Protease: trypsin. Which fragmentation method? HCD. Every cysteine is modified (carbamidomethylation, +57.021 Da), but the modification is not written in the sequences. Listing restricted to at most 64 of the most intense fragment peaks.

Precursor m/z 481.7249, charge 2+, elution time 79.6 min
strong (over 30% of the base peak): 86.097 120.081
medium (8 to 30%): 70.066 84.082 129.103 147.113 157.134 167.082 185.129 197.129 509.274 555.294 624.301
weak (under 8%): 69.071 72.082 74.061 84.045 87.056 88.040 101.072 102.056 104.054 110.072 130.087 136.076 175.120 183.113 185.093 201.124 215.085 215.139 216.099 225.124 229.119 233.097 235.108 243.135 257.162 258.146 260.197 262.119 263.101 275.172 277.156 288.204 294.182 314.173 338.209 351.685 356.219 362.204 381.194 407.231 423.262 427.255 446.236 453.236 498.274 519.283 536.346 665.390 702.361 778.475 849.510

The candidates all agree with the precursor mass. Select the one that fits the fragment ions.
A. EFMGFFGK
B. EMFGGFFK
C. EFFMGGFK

B, which is EMFGGFFK. Matches (b and y ions) = 3 for A, 6 for B and 2 for C.

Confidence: very high
Peak identities: 120.081 = immonium F; 147.113 = y1; 129.103 = y1-H2O; 555.294 = y5; 84.082 = immonium K-NH3; 130.087 = y1-NH3; 294.182 = y2; 102.056 = a1; 84.045 = immonium E-H2O; 702.361 = y6; 233.097 = a2; 262.119 = internal FGG; 498.274 = y4; 351.685 = y6++; 104.054 = immonium M; 277.156 = y2-NH3
Likely also present: IAIEIYLK [z=2] - 185.129 = b2; 260.197 = y2; 423.262 = y3; 427.255 = b4; 536.346 = y4; 665.390 = y5; 778.475 = y6; 849.510 = y7